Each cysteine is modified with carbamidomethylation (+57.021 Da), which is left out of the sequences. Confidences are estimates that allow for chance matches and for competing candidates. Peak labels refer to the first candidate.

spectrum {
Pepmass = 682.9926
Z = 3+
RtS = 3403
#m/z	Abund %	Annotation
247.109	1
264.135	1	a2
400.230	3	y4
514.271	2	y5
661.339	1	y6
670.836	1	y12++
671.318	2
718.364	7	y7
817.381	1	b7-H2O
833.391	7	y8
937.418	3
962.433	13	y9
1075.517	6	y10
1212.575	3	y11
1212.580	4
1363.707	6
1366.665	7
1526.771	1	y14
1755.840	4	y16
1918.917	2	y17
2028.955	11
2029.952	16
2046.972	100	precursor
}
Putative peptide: QYNDSVKHIEDGFNPGAR [0.99]
Elemental formula: C88H131N27O30 | Theoretical neutral mass: 2045.9555 Da | Error: +0.2 ppm | Intensity explained: 75% | Bond coverage: 12 of 17 | Precursor neutral mass: 2045.956 Da

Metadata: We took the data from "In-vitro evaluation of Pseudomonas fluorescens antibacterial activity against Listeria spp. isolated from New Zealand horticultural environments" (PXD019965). Material from Pseudomonas fluorescens was analysed. Sample conditions: material: cells; medium: BHI broth; time: 24 h growth; extract: whole-cell lysate, tryptic digest. The enzyme used for digestion was trypsin. Data were collected on TripleTOF 6600.